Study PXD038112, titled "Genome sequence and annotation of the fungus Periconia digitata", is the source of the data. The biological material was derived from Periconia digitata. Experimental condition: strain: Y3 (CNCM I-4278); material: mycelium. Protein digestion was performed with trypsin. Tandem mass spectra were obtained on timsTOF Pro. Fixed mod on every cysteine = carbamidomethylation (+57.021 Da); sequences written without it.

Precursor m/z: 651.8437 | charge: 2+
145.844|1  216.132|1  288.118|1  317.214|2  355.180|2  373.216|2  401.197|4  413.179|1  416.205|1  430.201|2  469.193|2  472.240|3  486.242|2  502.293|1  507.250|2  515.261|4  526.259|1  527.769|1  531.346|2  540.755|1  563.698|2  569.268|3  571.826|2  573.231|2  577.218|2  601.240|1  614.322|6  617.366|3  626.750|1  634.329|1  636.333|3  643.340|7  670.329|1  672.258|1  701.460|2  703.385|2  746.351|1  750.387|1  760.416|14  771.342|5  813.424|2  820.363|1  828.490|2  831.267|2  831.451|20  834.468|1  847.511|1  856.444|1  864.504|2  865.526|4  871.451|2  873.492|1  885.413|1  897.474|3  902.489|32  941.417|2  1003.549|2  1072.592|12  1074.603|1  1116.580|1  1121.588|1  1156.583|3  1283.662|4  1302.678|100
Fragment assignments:
y3 317.214
y7 703.385
y8 760.416
y9 831.451
y10 902.489
y12 1072.592
b3 288.118
b4 401.197
b5 472.240
b13 1156.583
p-NH3(2+) 643.340
p 1302.678
Putative IDs:
1) TEGLAAGSGELVAK [0.99]
Intensity explained: 66%
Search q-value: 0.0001
Protein match: TPR-like protein (PDIGIT_LOCUS7133, A0A9W4UEX4)
Taxon: Periconia digitata
Observed mass: 1301.673 Da
Order not fixed by the main ion series: T1-E2, S8-L11, V12-A13